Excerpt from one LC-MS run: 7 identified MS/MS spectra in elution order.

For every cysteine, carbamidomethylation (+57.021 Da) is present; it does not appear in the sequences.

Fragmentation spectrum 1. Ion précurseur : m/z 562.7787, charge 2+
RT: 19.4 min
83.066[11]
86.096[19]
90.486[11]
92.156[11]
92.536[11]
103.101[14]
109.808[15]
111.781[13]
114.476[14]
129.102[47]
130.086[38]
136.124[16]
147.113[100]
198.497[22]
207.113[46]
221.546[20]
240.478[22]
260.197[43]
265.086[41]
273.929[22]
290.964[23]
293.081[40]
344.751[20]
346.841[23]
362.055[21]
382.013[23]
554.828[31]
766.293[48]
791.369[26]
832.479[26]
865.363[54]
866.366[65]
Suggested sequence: M(+31.99)EDKTEVIK
Reliability: probable, 90%
Formula: C46H81N11O19S; Calculated monoisotopic mass: 1123.5431 Da; Explained intensity: 49%; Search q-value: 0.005; Measured neutral mass: 1123.543 Da
Interpreted peaks:
83.066[11] none
86.096[19] L/I immonium
90.486[11] none
92.156[11] none
92.536[11] none
103.101[14] none
109.808[15] none
111.781[13] none
114.476[14] none
129.102[47] y1-H2O
130.086[38] y1-NH3
136.124[16] none
147.113[100] y1
198.497[22] none
207.113[46] none
221.546[20] none
240.478[22] none
260.197[43] y2
265.086[41] a2
273.929[22] none
290.964[23] none
293.081[40] b2
344.751[20] none
346.841[23] none
362.055[21] none
382.013[23] none
554.828[31] none
766.293[48] b6
791.369[26] none
832.479[26] y7
865.363[54] b7
866.366[65] none

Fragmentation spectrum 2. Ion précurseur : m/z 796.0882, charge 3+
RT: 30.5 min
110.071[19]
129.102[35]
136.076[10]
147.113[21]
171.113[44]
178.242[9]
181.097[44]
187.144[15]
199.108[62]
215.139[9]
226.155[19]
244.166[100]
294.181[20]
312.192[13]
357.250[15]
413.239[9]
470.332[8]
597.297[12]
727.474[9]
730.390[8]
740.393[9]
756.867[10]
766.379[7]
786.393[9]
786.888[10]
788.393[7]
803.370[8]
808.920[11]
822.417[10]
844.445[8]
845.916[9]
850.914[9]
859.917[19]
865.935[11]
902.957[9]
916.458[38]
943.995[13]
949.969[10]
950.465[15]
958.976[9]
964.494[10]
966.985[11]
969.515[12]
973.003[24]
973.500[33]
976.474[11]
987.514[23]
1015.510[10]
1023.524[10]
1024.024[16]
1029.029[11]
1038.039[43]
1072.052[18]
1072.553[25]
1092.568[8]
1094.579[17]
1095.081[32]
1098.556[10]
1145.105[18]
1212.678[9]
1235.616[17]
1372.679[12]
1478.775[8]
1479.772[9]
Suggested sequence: PTITSSLAHHESNHFKELLPK
Reliability: confident, 99%
Formula: C107H168N30O32; Calculated monoisotopic mass: 2385.2441 Da; Explained intensity: 65%; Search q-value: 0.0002; Measured neutral mass: 2385.243 Da
Interpreted peaks:
110.071[19] H immonium
129.102[35] y1-H2O
136.076[10] none
147.113[21] y1
171.113[44] a2
178.242[9] none
181.097[44] b2-H2O
187.144[15] TI-CO internal
199.108[62] b2
215.139[9] TI internal
226.155[19] y2-H2O
244.166[100] y2
294.181[20] b3-H2O
312.192[13] b3
357.250[15] y3
413.239[9] b4
470.332[8] y4
597.297[12] none
727.474[9] y6
730.390[8] none
740.393[9] none
756.867[10] b14^2
766.379[7] none
786.393[9] none
786.888[10] none
788.393[7] none
803.370[8] none
808.920[11] none
822.417[10] none
844.445[8] none
845.916[9] none
850.914[9] none
859.917[19] none
865.935[11] none
902.957[9] none
916.458[38] none
943.995[13] y16^2
949.969[10] b17-H2O^2
950.465[15] b17-H2O^2 13C
958.976[9] b17^2
964.494[10] none
966.985[11] none
969.515[12] none
973.003[24] none
973.500[33] none
976.474[11] none
987.514[23] y17^2
1015.510[10] b18^2
1023.524[10] none
1024.024[16] none
1029.029[11] y18-H2O^2
1038.039[43] y18^2
1072.052[18] b19^2
1072.553[25] b19^2 13C
1092.568[8] none
1094.579[17] y19^2
1095.081[32] y19^2 13C
1098.556[10] none
1145.105[18] y20^2
1212.678[9] y10
1235.616[17] none
1372.679[12] none
1478.775[8] y12
1479.772[9] y12 13C

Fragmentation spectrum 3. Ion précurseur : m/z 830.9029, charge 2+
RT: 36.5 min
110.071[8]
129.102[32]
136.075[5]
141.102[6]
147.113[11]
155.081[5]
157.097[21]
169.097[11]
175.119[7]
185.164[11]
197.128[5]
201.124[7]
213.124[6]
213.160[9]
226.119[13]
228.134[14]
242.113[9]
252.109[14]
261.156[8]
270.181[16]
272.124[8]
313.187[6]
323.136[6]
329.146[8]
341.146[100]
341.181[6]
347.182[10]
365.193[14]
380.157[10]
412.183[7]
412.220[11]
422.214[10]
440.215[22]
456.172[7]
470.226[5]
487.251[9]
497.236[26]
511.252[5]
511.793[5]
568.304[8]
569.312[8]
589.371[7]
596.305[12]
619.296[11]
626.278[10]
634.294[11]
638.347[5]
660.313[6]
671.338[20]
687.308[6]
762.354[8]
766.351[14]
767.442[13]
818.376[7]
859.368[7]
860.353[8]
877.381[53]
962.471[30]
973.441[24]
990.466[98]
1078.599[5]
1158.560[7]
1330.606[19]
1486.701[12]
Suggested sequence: HNIGPDQDIPAGDVGVG
Reliability: confident, 99%
Formula: C70H109N21O26; Calculated monoisotopic mass: 1659.7853 Da; Explained intensity: 62%; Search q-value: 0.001; Measured neutral mass: 1659.791 Da
Interpreted peaks:
110.071[8] H immonium
129.102[32] none
136.075[5] none
141.102[6] none
147.113[11] none
155.081[5] none
157.097[21] y2-H2O
169.097[11] none
175.119[7] none
185.164[11] none
197.128[5] none
201.124[7] none
213.124[6] none
213.160[9] none
226.119[13] PAG internal
228.134[14] none
242.113[9] none
252.109[14] b2
261.156[8] none
270.181[16] none
272.124[8] GDV internal
313.187[6] y4-H2O
323.136[6] none
329.146[8] GDVG internal
341.146[100] PDQ internal
341.181[6] none
347.182[10] b3-H2O
365.193[14] b3
380.157[10] none
412.183[7] none
412.220[11] none
422.214[10] b4
440.215[22] PAGDV internal
456.172[7] PDQD internal
470.226[5] none
487.251[9] none
497.236[26] PAGDVG internal
511.252[5] none
511.793[5] none
568.304[8] none
569.312[8] none
589.371[7] none
596.305[12] none
619.296[11] none
626.278[10] none
634.294[11] b6
638.347[5] none
660.313[6] none
671.338[20] y8
687.308[6] none
762.354[8] b7
766.351[14] none
767.442[13] none
818.376[7] none
859.368[7] b8-H2O
860.353[8] b8-NH3
877.381[53] b8
962.471[30] a9
973.441[24] b9-NH3
990.466[98] b9
1078.599[5] none
1158.560[7] b11
1330.606[19] b13
1486.701[12] b15

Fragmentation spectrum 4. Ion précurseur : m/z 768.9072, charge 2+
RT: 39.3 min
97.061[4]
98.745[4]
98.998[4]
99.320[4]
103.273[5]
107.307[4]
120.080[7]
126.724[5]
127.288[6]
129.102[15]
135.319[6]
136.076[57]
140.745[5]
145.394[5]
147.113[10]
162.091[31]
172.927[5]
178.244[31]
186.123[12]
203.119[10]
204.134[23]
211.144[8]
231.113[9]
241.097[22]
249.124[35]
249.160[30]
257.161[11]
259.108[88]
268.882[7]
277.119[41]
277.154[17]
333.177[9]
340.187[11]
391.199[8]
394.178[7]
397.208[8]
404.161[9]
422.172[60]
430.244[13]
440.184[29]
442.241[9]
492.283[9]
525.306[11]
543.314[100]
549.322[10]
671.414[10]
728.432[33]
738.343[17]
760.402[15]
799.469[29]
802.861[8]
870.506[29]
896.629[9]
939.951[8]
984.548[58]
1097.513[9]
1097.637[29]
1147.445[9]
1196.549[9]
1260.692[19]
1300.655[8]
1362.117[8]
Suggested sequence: (+42.01)-FSYLNAAGKPIEGK
Reliability: probable, 85%
Formula: C71H109N17O21; Calculated monoisotopic mass: 1535.7984 Da; Explained intensity: 78%; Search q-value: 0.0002; Measured neutral mass: 1535.800 Da
Interpreted peaks:
97.061[4] none
98.745[4] none
98.998[4] none
99.320[4] none
103.273[5] none
107.307[4] none
120.080[7] F immonium
126.724[5] none
127.288[6] none
129.102[15] y1-H2O
135.319[6] none
136.076[57] Y immonium
140.745[5] none
145.394[5] none
147.113[10] y1
162.091[31] a1
172.927[5] none
178.244[31] none
186.123[12] y2-H2O
203.119[10] none
204.134[23] y2
211.144[8] PI internal
231.113[9] none
241.097[22] none
249.124[35] a2
249.160[30] YL-CO internal
257.161[11] AGK internal
259.108[88] b2-H2O
268.882[7] none
277.119[41] b2
277.154[17] YL internal
333.177[9] y3
340.187[11] PIE internal
391.199[8] YLN internal
394.178[7] none
397.208[8] PIEG internal
404.161[9] none
422.172[60] b3-H2O
430.244[13] none
440.184[29] b3
442.241[9] none
492.283[9] none
525.306[11] y5-H2O
543.314[100] y5
549.322[10] y11^2
671.414[10] y6
728.432[33] y7
738.343[17] b6
760.402[15] p-NH3^2
799.469[29] y8
802.861[8] none
870.506[29] y9
896.629[9] none
939.951[8] none
984.548[58] y10
1097.513[9] none
1097.637[29] y11
1147.445[9] none
1196.549[9] none
1260.692[19] y12
1300.655[8] none
1362.117[8] none

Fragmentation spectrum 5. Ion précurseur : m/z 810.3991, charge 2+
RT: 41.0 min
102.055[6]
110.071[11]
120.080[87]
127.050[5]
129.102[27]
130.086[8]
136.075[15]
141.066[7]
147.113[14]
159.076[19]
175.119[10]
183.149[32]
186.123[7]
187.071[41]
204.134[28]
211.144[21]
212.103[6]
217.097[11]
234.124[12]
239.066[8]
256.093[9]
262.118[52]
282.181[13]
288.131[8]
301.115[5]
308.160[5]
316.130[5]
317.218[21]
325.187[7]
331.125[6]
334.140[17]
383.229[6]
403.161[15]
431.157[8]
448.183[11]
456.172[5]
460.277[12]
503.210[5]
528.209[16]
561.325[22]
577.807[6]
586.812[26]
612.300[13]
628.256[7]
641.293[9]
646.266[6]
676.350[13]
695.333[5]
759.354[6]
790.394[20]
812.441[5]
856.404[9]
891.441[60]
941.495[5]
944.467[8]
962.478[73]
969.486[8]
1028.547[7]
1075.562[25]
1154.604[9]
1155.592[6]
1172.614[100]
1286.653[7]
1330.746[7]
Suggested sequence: GEFNPLATNDTE(+14.02)LGK
Reliability: probable, 90%
Formula: C70H110N18O26; Calculated monoisotopic mass: 1618.7839 Da; Explained intensity: 83%; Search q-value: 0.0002; Measured neutral mass: 1618.784 Da
Interpreted peaks:
102.055[6] E immonium
110.071[11] none
120.080[87] F immonium
127.050[5] none
129.102[27] y1-H2O
130.086[8] y1-NH3
136.075[15] none
141.066[7] none
147.113[14] y1
159.076[19] a2
175.119[10] none
183.149[32] PL-CO internal
186.123[7] y2-H2O
187.071[41] b2
204.134[28] y2
211.144[21] PL internal
212.103[6] NP internal
217.097[11] none
234.124[12] FN-CO internal
239.066[8] none
256.093[9] none
262.118[52] FN internal
282.181[13] PLA internal
288.131[8] none
301.115[5] none
308.160[5] none
316.130[5] b3-H2O
317.218[21] y3
325.187[7] NPL internal
331.125[6] TND internal
334.140[17] b3
383.229[6] PLAT internal
403.161[15] none
431.157[8] b4-NH3
448.183[11] b4
456.172[5] none
460.277[12] y4
503.210[5] none
528.209[16] b5-NH3
561.325[22] y5
577.807[6] y11-H2O^2
586.812[26] y11^2
612.300[13] PLATND internal
628.256[7] none
641.293[9] b6-NH3
646.266[6] none
676.350[13] y6
695.333[5] none
759.354[6] none
790.394[20] y7
812.441[5] none
856.404[9] none
891.441[60] y8
941.495[5] none
944.467[8] y9-H2O
962.478[73] y9
969.486[8] none
1028.547[7] none
1075.562[25] y10
1154.604[9] y11-H2O
1155.592[6] y11-NH3
1172.614[100] y11
1286.653[7] y12
1330.746[7] none

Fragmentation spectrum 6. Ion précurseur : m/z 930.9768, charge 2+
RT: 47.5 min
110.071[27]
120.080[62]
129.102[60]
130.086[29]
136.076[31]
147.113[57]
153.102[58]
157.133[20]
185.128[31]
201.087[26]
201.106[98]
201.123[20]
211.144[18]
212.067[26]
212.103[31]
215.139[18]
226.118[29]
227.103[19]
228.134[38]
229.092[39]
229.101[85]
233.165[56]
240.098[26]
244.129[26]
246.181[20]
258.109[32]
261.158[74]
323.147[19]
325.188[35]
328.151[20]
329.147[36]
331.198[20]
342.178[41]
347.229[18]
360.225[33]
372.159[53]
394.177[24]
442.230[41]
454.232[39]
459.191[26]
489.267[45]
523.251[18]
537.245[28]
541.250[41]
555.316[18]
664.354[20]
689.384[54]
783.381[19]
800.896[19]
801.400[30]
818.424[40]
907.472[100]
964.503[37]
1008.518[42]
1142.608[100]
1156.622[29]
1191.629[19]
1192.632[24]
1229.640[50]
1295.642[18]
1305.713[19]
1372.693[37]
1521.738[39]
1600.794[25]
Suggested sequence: IFPME(+14.02)SPNIESIEVNK
Reliability: probable, 90%
Formula: C83H133N19O27S; Calculated monoisotopic mass: 1859.9339 Da; Explained intensity: 42%; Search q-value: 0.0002; Measured neutral mass: 1859.939 Da
Interpreted peaks:
110.071[27] none
120.080[62] F immonium
129.102[60] y1-H2O
130.086[29] y1-NH3
136.076[31] none
147.113[57] y1
153.102[58] none
157.133[20] none
185.128[31] none
201.087[26] none
201.106[98] none
201.123[20] none
211.144[18] none
212.067[26] none
212.103[31] none
215.139[18] none
226.118[29] none
227.103[19] none
228.134[38] none
229.092[39] none
229.101[85] none
233.165[56] a2
240.098[26] none
244.129[26] y2-NH3
246.181[20] none
258.109[32] none
261.158[74] b2
323.147[19] none
325.188[35] PNI internal
328.151[20] E(+14.02)SP internal
329.147[36] none
331.198[20] none
342.178[41] none
347.229[18] none
360.225[33] y3
372.159[53] PME(+14.02) internal
394.177[24] none
442.230[41] none
454.232[39] PNIE internal
459.191[26] PME(+14.02)S internal
489.267[45] y4
523.251[18] none
537.245[28] none
541.250[41] none
555.316[18] none
664.354[20] none
689.384[54] y6
783.381[19] none
800.896[19] y14^2
801.400[30] y7-NH3
818.424[40] y7
907.472[100] none
964.503[37] none
1008.518[42] none
1142.608[100] y10
1156.622[29] none
1191.629[19] none
1192.632[24] none
1229.640[50] y11
1295.642[18] none
1305.713[19] none
1372.693[37] b12
1521.738[39] none
1600.794[25] b14

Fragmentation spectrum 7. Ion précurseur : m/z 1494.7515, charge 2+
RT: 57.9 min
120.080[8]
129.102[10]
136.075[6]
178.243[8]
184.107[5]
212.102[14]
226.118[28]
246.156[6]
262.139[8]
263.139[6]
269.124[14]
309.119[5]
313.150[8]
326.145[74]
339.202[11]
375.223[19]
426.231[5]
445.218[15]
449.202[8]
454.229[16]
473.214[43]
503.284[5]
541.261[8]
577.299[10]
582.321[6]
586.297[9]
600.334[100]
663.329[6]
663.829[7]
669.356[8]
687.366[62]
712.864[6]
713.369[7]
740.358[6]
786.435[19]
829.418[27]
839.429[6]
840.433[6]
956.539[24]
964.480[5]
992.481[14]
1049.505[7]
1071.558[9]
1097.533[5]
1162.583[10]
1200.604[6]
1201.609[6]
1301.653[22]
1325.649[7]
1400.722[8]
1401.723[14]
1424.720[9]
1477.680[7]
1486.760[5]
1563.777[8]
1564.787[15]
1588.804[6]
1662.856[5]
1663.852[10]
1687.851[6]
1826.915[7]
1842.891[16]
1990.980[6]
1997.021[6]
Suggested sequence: S(-18.01)AADFLKDYGLYVYVTEDGIVSPQIDK
Reliability: probable, 85%
Formula: C138H206N30O44; Calculated monoisotopic mass: 2987.4804 Da; Explained intensity: 57%; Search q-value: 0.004; Measured neutral mass: 2987.488 Da
Interpreted peaks:
120.080[8] F immonium
129.102[10] y1-H2O
136.075[6] Y immonium
178.243[8] none
184.107[5] a3
212.102[14] b3
226.118[28] PQ internal
246.156[6] none
262.139[8] y2
263.139[6] YV internal
269.124[14] none
309.119[5] b4-H2O
313.150[8] SPQ internal
326.145[74] none
339.202[11] PQI internal
375.223[19] y3
426.231[5] SPQI internal
445.218[15] none
449.202[8] DYGL internal
454.229[16] PQID internal
473.214[43] none
503.284[5] y4
541.261[8] none
577.299[10] none
582.321[6] y5-H2O
586.297[9] none
600.334[100] y5
663.329[6] none
663.829[7] none
669.356[8] y6-H2O
687.366[62] y6
712.864[6] none
713.369[7] none
740.358[6] none
786.435[19] y7
829.418[27] none
839.429[6] none
840.433[6] none
956.539[24] y9
964.480[5] none
992.481[14] none
1049.505[7] none
1071.558[9] y10
1097.533[5] none
1162.583[10] none
1200.604[6] y11
1201.609[6] y21^2
1301.653[22] y12
1325.649[7] none
1400.722[8] y13
1401.723[14] none
1424.720[9] y25^2
1477.680[7] none
1486.760[5] none
1563.777[8] y14
1564.787[15] y14 13C
1588.804[6] none
1662.856[5] y15
1663.852[10] y15 13C
1687.851[6] b15
1826.915[7] none
1842.891[16] none
1990.980[6] none
1997.021[6] none

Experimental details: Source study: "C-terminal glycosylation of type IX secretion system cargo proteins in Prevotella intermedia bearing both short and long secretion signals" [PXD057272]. The sample is from Prevotella intermedia ATCC 25611 = DSM 20706. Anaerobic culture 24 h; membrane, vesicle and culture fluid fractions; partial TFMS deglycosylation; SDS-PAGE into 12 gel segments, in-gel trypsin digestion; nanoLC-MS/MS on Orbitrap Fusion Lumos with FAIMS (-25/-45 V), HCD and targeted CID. Experimental condition: strain: ATCC 25611; medium: brain-heart infusion and tryptic soy broth with hemin, vitamin K and cysteine; time: 24 h growth. Peptides were produced with trypsin as the protease. Instrument: Orbitrap Fusion Lumos.